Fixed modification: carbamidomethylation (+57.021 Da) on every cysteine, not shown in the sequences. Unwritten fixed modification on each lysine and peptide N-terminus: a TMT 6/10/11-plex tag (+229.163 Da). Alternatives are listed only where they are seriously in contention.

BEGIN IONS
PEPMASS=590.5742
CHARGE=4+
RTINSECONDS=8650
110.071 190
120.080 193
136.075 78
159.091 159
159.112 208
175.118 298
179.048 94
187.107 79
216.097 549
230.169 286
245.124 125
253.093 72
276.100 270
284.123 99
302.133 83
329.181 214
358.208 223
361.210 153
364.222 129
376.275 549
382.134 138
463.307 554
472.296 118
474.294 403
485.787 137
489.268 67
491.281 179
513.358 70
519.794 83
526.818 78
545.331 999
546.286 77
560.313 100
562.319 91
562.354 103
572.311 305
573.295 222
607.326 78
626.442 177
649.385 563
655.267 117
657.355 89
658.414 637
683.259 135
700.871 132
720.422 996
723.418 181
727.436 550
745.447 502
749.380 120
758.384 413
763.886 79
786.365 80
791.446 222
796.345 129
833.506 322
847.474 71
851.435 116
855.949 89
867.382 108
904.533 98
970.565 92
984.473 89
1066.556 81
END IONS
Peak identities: 376.275 (y1 +K), 463.307 (y2 +S), 649.385 (y3 +W), 720.422 (y4 +A), 833.506 (y5 +L), 970.565 (y6 +H), 485.787 (y6²⁺), 657.355 (y9²⁺ +VED), 700.871 (y10²⁺ +S), 758.384 (y11²⁺ +D), 851.435 (y13²⁺ +SV), 361.210 (b1 +M), 474.294 (b2 +I), 545.331 (b3 +A), 658.414 (b4 +L), 745.447 (b5 +S), 763.886 (b12²⁺), 855.949 (b14²⁺ +LA), 749.380 (y11-H2O²⁺), 727.436 (b5-H2O), 159.112 (internal-SV-CO), 187.107 (internal-SV), 253.093 (internal-DH), 284.123 (internal-SVD-H2O), 302.133 (internal-SVD), 382.134 (internal-EDH), 110.071 (imm. H), 159.091 (imm. W), 230.169 (intact tag)
Best match: MIALSVDSVEDHLAWSK
How sure: secure, 99%
Modifications: only the fixed ones; Theoretical neutral mass: 2358.2659 Da; Precursor mass error: +0.8 ppm; Matched intensity: 63%

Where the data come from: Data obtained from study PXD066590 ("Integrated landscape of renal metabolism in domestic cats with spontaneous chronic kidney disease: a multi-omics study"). In terms of species, the sample is from Felis catus. The sample: material: kidney cortex. Digestion protease: trypsin. Analysis was carried out on Orbitrap Fusion Lumos.